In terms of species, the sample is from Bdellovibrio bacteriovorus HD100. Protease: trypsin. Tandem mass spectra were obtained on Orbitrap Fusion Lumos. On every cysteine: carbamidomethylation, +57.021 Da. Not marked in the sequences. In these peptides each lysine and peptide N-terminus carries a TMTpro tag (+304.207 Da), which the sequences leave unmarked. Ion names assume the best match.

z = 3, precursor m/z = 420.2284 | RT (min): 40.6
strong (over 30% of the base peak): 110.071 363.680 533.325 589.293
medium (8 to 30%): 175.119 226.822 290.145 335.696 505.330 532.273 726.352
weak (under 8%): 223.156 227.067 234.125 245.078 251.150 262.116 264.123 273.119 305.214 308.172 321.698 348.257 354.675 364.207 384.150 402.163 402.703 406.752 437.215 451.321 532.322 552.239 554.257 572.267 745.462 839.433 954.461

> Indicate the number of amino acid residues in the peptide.
Peptide length = 8 residues.

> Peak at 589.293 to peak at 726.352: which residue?
A gap of 137.059 fits histidine (H), residue mass 137.059.

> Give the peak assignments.
110.071 imm(H), 175.119 y1, 223.156 internal-IH-28, 227.067 internal-ED-18, 245.078 internal-ED, 251.150 internal-IH, 273.119 y2-17, 290.145 y2, 305.214 tag ion, 308.172 internal-IHG, 335.696 b3(2+), 354.675 y6-18(2+), 363.680 y6(2+), 364.207 b4(2+), 402.163 y3-17, 437.215 internal-HGLE, 505.330 a2, 532.273 y4, 533.325 b2, 572.267 y5-17, 589.293 y5, 726.352 y6, 839.433 y7

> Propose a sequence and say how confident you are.
DIHGLEDR
Probability: 0.99
Other contenders: none close